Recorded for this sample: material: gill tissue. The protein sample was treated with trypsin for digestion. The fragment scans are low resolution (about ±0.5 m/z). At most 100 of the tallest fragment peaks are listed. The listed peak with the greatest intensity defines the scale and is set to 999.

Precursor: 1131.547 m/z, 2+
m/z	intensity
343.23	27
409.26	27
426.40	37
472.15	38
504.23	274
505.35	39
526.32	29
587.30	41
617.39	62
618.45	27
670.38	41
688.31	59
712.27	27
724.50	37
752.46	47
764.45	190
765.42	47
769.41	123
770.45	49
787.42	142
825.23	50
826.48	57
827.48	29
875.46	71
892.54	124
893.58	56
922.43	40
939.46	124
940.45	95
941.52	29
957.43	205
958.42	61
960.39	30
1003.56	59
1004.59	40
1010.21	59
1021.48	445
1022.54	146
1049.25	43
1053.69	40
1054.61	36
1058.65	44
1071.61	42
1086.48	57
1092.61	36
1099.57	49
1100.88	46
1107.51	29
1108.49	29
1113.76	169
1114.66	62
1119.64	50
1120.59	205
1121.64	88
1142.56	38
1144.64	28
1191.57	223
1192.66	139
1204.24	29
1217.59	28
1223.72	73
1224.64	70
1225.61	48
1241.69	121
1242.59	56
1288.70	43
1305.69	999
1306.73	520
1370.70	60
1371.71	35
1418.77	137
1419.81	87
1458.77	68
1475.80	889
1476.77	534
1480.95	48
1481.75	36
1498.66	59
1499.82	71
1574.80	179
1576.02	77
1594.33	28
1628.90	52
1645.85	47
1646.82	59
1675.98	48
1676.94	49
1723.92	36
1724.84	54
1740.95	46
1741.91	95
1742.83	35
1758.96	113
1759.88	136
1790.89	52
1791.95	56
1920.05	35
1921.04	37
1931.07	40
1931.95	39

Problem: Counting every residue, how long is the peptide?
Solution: Residue count: 21.

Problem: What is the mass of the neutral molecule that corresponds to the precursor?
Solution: 2261.079 Da, from (m/z − 1.00728) × 2.

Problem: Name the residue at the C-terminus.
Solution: Lysine (K)

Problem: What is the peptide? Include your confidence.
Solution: NEVEDTVGINAVEQFIGDNAK 0.99

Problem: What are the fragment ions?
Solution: b3 (343.23) | b4 (472.15) | y5 (504.23) | y5 isotope (505.35) | b5 (587.30) | y6 (617.39) | y6 isotope (618.45) | b6-H2O (670.38) | b6 (688.31) | y7 (764.45) | y7 isotope (765.42) | b7-H2O (769.41) | b7 (787.42) | b8-H2O (826.48) | y8-NH3 (875.46) | y8 (892.54) | y8 isotope (893.58) | b9-H2O (939.46) | b9 (957.43) | b9 isotope (958.42) | y9-H2O (1003.56) | y9 (1021.48) | y9 isotope (1022.54) | b10 (1071.61) | y10 (1120.59) | y10 isotope (1121.64) | b11 (1142.56) | y11 (1191.57) | y11 isotope (1192.66) | b12-H2O (1223.72) | b12 (1241.69) | b12 isotope (1242.59) | y12-NH3 (1288.70) | y12 (1305.69) | y12 isotope (1306.73) | b13 (1370.70) | b13 isotope (1371.71) | y13 (1418.77) | y13 isotope (1419.81) | y14-NH3 (1458.77) | y14 (1475.80) | y14 isotope (1476.77) | b14 (1498.66) | y15 (1574.80) | b15 (1645.85) | b15 isotope (1646.82) | y16 (1675.98) | y16 isotope (1676.94) | b16-H2O (1740.95) | b16-NH3 (1741.91) | b16-NH3 isotope (1742.83) | b16 (1758.96) | b16 isotope (1759.88) | y17 (1790.89) | y17 isotope (1791.95) | y18 (1920.05) | y18 isotope (1921.04) | b18 (1931.07) | b18 isotope (1931.95)